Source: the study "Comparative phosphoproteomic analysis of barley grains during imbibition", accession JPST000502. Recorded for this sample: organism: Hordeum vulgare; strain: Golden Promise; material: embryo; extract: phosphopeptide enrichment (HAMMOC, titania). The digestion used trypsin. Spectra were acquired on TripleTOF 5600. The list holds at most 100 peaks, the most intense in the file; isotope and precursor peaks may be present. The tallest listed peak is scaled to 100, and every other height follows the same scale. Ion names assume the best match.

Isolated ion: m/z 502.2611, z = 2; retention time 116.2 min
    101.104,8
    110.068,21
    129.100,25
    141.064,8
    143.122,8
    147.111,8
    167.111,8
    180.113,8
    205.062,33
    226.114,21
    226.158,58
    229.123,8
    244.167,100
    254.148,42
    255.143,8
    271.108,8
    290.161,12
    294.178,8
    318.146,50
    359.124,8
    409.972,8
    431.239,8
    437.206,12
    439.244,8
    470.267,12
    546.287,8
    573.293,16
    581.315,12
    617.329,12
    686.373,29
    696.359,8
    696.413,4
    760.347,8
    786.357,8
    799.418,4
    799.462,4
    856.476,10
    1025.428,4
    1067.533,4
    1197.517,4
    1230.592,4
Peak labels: 147.111 = y(1), 205.062 = b(2), 244.167 = y(2), 254.148 = b(3)-CH4SO, 318.146 = b(3), 431.239 = b(4), 573.293 = y(5), 686.373 = y(6), 696.359 = b(7)-CH4SO, 760.347 = b(7), 799.462 = y(7), 856.476 = y(8)
Peptide matches: {"M(ox)GIIDVDPK": "99%"}
Modifications: oxidation on M1 | Monoisotopic mass: 1002.5056 Da | Matched intensity: 49% | Bonds covered: 6 of 8 | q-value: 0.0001